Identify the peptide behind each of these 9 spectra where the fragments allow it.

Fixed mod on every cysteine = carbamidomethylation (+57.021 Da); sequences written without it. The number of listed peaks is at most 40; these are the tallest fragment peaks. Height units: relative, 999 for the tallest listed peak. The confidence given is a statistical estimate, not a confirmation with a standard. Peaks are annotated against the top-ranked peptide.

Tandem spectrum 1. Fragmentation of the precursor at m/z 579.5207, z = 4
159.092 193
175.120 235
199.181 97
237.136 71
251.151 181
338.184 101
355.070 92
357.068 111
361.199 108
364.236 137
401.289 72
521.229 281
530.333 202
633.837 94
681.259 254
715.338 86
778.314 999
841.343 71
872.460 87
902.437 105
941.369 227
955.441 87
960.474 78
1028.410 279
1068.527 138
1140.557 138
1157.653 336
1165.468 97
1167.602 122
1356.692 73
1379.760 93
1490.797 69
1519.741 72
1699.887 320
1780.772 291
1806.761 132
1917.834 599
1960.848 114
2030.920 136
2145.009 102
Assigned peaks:
m/z 175.12: y1
m/z 361.20: y2
m/z 521.23: y3
m/z 681.26: y4
m/z 778.31: y5
m/z 941.37: y6
m/z 1028.41: y7
m/z 1165.47: y8
m/z 1780.77: y13
m/z 1917.83: y14
m/z 2030.92: y15
m/z 715.34: y16+++
m/z 1356.69: b12-H2O
m/z 1519.74: b13-H2O
m/z 237.14: HV internal
m/z 251.15: LH internal
m/z 364.24: LLH internal
m/z 159.09: Imm-W
Call: (carb)-GALLHVEKMQHSYPCCWR
Probability: 45%
Runners-up: GALLHVEK(carb)MQHSYPCCWR (prob. 40%)
Organism: Enterobacter cloacae

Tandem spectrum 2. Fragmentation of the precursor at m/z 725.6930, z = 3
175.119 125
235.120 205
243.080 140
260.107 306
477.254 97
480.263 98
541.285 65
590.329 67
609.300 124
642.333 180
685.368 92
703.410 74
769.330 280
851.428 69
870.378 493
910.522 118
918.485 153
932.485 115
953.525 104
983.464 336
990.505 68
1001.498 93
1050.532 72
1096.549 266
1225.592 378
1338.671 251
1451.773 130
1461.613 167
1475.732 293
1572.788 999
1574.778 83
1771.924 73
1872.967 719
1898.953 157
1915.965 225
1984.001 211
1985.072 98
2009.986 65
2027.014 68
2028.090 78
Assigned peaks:
m/z 175.12: y1
m/z 480.26: y4
m/z 609.30: y5
m/z 769.33: y6
m/z 870.38: y7
m/z 983.46: y8
m/z 1096.55: y9
m/z 1225.59: y10
m/z 1338.67: y11
m/z 1475.73: y12
m/z 1572.79: y13
m/z 1915.97: y16
m/z 260.11: b2
m/z 1898.95: y16-NH3
m/z 2027.01: y17-NH3
m/z 243.08: b2-NH3
m/z 932.49: b8-H2O
m/z 235.12: PH internal
m/z 477.25: AK(carb)PH internal
m/z 590.33: PHLEL internal
m/z 703.41: PHLELL internal
Call: MQTAK(carb)PHLELLTCEAAYR
Probability: 85%
Error: -1.9 ppm
Share of listed intensity explained: 66%

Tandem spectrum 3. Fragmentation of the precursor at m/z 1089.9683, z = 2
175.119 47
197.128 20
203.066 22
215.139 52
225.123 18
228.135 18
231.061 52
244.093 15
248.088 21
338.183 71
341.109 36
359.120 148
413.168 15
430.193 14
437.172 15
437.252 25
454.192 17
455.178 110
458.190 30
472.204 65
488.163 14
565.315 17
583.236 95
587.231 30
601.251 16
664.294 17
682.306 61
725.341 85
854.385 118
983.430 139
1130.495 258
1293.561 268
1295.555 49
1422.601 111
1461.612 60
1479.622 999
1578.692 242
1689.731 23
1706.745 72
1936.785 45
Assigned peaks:
m/z 175.12: y1
m/z 338.18: y2
m/z 437.25: y3
m/z 565.32: y4
m/z 725.34: y5
m/z 854.39: y6
m/z 983.43: y7
m/z 1130.50: y8
m/z 1293.56: y9
m/z 1422.60: y10
m/z 1479.62: y11
m/z 1578.69: y12
m/z 472.20: b4
m/z 601.25: b5
m/z 1461.61: y11-H2O
m/z 1689.73: y13-H2O
m/z 225.12: b2-H2O
m/z 454.19: b4-H2O
m/z 455.18: b4-NH3
m/z 583.24: b5-H2O
m/z 682.31: b6-H2O
m/z 215.14: a2
m/z 228.14: IN internal
m/z 359.12: NDQ(deam) internal
m/z 458.19: NDQ(deam)V internal
Call: EINDQ(deam)VGEYFEECQVYR
Probability: 75%
Runners-up: EIN(deam)DQVGEYFEECQVYR (prob. 25%)

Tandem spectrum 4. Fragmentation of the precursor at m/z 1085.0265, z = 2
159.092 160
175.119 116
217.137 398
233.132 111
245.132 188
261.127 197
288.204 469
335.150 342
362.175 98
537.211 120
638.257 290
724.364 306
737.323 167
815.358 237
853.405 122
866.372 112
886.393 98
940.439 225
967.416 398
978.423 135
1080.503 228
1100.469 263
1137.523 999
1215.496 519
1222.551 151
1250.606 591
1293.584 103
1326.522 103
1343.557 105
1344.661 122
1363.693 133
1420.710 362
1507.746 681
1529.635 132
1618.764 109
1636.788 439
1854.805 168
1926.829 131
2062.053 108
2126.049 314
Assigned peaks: none
Call: no reliable match

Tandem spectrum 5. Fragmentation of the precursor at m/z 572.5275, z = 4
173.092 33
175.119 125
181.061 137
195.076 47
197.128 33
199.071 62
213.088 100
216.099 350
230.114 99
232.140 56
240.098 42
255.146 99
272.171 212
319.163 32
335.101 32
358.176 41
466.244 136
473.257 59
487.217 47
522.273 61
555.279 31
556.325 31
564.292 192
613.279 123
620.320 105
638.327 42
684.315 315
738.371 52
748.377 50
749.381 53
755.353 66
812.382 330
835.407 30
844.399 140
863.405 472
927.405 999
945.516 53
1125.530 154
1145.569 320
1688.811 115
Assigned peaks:
m/z 638.33: y11++
m/z 738.37: y13++
m/z 844.40: y15++
m/z 230.11: b2
m/z 358.18: b3
m/z 487.22: b4
m/z 812.38: b7
m/z 835.41: y15-H2O++
m/z 213.09: b2-NH3
Call: TQQEIPN(deam)AETM(ox)KQTESHAVK
Probability: 80%
Runners-up: TQQEIPN(deam)AETMKQTESH(ox)AVK (prob. 10%)

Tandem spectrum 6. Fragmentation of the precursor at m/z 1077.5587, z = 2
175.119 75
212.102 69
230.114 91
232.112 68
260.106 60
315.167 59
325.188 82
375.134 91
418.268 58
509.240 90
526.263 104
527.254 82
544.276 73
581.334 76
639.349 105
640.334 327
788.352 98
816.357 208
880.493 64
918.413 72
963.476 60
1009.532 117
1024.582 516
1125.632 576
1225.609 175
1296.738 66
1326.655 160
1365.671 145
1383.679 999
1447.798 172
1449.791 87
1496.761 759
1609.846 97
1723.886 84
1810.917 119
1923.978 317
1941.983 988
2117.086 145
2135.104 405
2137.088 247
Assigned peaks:
m/z 418.27: y4
m/z 581.33: y5
m/z 880.49: y8
m/z 1009.53: y9
m/z 1225.61: y11
m/z 1326.66: y12
m/z 1383.68: y13
m/z 1496.76: y14
m/z 1609.85: y15
m/z 1723.89: y16
m/z 1810.92: y17
m/z 230.11: b2
m/z 544.28: b5
m/z 1365.67: y13-H2O
m/z 212.10: b2-H2O
m/z 325.19: b3-H2O
m/z 526.26: b5-H2O
m/z 527.25: b5-NH3
m/z 639.35: b6-H2O
m/z 640.33: b6-NH3
m/z 315.17: ISN internal
Call: QTISNIIGTTDENGKYTGLK isolated at M+1
Probability: 99%
Share of listed intensity explained: 47%
Organism: Enterobacter cloacae

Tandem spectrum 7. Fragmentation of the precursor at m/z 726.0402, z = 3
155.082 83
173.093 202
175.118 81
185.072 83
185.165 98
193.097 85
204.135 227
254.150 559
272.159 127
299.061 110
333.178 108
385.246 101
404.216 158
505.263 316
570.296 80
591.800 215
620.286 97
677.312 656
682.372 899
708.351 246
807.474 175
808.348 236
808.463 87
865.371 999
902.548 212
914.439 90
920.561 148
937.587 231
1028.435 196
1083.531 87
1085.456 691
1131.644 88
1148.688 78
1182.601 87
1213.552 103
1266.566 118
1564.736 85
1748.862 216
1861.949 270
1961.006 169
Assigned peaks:
m/z 204.14: y2
m/z 333.18: y3
m/z 404.22: y4
m/z 505.26: y5
m/z 620.29: y6
m/z 677.31: y7
m/z 808.35: y8
m/z 865.37: y9
m/z 1028.44: y10
m/z 1085.46: y11
m/z 173.09: b2
m/z 272.16: b3
m/z 385.25: b4
m/z 807.47: b8
m/z 920.56: b9
m/z 1148.69: b11
m/z 155.08: b2-H2O
m/z 254.15: b3-H2O
m/z 902.55: b9-H2O
m/z 1131.64: b11-NH3
Call: ATVILAHTIK(carb)GYGMGDTAEGK
Probability: 90%
Error: -0.3 ppm
Share of listed intensity explained: 61%
Organism: Enterobacter cloacae

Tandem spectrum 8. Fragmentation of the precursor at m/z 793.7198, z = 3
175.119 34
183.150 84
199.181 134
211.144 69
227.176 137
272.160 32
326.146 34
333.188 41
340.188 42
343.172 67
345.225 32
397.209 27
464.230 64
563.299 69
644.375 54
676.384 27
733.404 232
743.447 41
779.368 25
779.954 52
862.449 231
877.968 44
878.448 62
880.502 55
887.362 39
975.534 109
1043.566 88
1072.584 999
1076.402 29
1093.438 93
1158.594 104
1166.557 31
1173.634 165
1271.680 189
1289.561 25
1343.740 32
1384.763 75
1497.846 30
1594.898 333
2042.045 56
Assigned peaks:
m/z 175.12: y1
m/z 333.19: y3
m/z 464.23: y4
m/z 563.30: y5
m/z 676.38: y6
m/z 733.40: y7
m/z 862.45: y8
m/z 975.53: y9
m/z 1072.58: y10
m/z 1173.63: y11
m/z 1343.74: y13
m/z 343.17: b3
m/z 1093.44: b10
m/z 326.15: b3-NH3
m/z 887.36: b8-H2O
m/z 1289.56: b12-H2O
m/z 183.15: PL-CO internal
m/z 211.14: PL internal
m/z 272.16: GLT internal
m/z 340.19: PLE internal
m/z 397.21: PLEG internal
Call: NGK(carb)CVDTSMGLTPLEGLVMGTR
Probability: 80%
Runners-up: (carb)-NGKCVDTSMGLTPLEGLVMGTR (prob. 10%)
Organism: Enterobacter cloacae

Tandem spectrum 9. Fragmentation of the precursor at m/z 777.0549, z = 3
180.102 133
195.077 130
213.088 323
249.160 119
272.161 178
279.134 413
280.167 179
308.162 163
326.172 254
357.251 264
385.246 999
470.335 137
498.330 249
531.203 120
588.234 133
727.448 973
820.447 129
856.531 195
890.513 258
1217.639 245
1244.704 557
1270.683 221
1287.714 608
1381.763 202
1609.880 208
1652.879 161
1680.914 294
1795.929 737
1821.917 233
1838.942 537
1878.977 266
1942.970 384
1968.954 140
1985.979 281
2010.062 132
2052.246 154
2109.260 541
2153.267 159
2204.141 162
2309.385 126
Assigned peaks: none
Call: none found

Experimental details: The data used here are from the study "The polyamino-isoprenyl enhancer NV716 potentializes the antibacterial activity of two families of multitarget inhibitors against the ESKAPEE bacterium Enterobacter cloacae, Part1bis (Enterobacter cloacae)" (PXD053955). The material is from Enterobacter cloacae. Digestion protease: trypsin. Recorded on Q Exactive Plus. The software merged each recognised isotope cluster into one peak at charge 1.